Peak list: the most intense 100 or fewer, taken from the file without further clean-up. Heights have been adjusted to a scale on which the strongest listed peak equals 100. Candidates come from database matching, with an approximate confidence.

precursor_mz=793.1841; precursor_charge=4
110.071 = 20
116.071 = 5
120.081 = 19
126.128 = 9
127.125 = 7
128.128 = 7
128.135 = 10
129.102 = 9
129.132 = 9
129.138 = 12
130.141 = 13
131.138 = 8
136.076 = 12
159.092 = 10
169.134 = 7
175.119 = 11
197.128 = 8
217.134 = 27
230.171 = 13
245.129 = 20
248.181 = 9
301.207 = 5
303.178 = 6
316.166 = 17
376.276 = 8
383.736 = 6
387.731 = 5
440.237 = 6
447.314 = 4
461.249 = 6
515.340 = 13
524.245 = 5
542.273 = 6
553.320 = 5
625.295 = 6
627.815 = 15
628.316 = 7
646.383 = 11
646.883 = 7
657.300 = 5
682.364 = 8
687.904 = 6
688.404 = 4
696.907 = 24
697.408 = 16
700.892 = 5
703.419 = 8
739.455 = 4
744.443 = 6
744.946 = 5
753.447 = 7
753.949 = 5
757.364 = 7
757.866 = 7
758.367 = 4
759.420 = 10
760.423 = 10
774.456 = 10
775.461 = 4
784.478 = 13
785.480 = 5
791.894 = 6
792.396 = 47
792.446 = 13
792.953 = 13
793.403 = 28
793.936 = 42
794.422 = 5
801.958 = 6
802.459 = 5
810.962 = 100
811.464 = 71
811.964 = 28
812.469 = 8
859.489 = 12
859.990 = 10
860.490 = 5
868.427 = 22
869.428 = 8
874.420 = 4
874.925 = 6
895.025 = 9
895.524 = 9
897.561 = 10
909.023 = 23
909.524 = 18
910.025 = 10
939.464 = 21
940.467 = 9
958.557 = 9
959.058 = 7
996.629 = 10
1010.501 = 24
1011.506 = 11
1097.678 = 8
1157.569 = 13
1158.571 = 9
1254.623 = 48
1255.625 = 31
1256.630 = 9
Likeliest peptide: [+229.1629]-ALTPTAIVTHGTIDPVVPFAAGEEIHQR
Confidence: confident
PTMs: a TMT 6/10/11-plex tag on the N-terminus
Chemical formula: C140[13C]4H230N37[15N]O42
Precursor mass error: -1.9 ppm
Bond coverage: 22 of 27
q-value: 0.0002
Protein's organism: Synechococcus elongatus
Order not shown by the fragments: L2-T3, P4-A6, H10-G11, G22-E23
Assigned peaks:
175.12	y1
303.18	y2
440.24	y3
553.32	y4
682.36	y5
868.43	y7
939.46	y8
1010.50	y9
1157.57	y10
1254.62	y11
627.82	y11 2+
301.21	b1
515.34	b3
784.48	b6
897.56	b7
996.63	b8
1097.68	b9
646.38	b11 2+
696.91	b12 2+
753.45	b13 2+
810.96	b14 2+
859.49	b15 2+
909.02	b16 2+
958.56	b17 2+
687.90	b12-H2O 2+
744.44	b13-H2O 2+
801.96	b14-H2O 2+
169.13	int. PV-CO
197.13	int. PV
217.13	int. PF-CO
245.13	int. PF
316.17	int. PFA
110.07	H immonium
120.08	F immonium
230.17	tag ion
126.13	tag reporter
127.13	tag reporter
128.13	tag reporter
128.14	tag reporter
129.13	tag reporter
129.14	tag reporter
130.14	tag reporter
131.14	tag reporter
628.32	y11 2+ iso1
646.88	b11 2+ iso1
688.40	b12-H2O 2+ iso1
697.41	b12 2+ iso1
744.95	b13-H2O 2+ iso1
753.95	b13 2+ iso1
785.48	b6 iso1
802.46	b14-H2O 2+ iso1
811.46	b14 2+ iso1
811.96	b14 2+ iso2
812.47	b14 2+ iso3
859.99	b15 2+ iso1
860.49	b15 2+ iso2
869.43	y7 iso1
909.52	b16 2+ iso1
910.03	b16 2+ iso2
940.47	y8 iso1
959.06	b17 2+ iso1
1011.51	y9 iso1
1158.57	y10 iso1
1255.63	y11 iso1
1256.63	y11 iso2

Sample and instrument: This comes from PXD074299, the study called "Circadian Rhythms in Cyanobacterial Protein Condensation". The sample was sourced from Synechococcus elongatus PCC 7942 = FACHB-805. Conditions of this sample: strain: PCC 7942; time: dawn; extract: soluble supernatant fraction. Peptides were generated by digestion with trypsin. Spectra were acquired by HCD fragmentation; the instrument was Orbitrap Fusion Lumos.